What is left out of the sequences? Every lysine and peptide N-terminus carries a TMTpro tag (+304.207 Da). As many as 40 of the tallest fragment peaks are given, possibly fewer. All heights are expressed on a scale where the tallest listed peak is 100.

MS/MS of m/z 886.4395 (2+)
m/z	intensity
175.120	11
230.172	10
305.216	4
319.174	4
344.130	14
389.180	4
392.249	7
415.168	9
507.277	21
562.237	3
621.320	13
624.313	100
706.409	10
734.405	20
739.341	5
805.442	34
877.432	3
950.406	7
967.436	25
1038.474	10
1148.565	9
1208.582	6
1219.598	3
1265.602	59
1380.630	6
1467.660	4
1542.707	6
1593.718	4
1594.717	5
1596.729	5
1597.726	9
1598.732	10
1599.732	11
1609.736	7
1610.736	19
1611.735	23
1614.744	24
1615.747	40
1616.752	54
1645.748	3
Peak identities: 175.120 [y1 +R]; 319.174 [y3 +GS]; 624.313 [y6 +AFS]; 739.341 [y7 +D]; 967.436 [y9 +PM]; 1038.474 [y10 +A]; 1208.582 [y12 +GL]; 1265.602 [y13 +G]; 1380.630 [y14 +D]; 392.249 [b1 +S]; 507.277 [b2 +D]; 621.320 [b4 +GG]; 734.405 [b5 +L]; 805.442 [b6 +A]; 1148.565 [b9 +PMD]; 1219.598 [b10 +A]; 389.180 [y4-NH3]; 950.406 [y9-NH3]; 706.409 [a5]; 877.432 [precursor-H2O 2+]; 344.130 [internal PMD]; 415.168 [internal APMD]; 562.237 [internal PMDAF]; 305.216 [intact tag]
Putative peptide: SDGGLAPMDAFSGSR
Chance of being right: 0.99
Modified residues: only the fixed ones
Chemical formula: C68[13C]7H119N19[15N]2O26S
Theoretical neutral mass: 1770.8531 Da
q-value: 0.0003
Residues the ladder does not order: P7-M8, F11-S12, G13-S14

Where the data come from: Taxonomy: Mus musculus. Sample details: run type: fraction series; material: cerebellum; fraction: 64. Proteolytic enzyme: trypsin. The peptide ions were fragmented by HCD; the mass spectrometer was Orbitrap Exploris 480.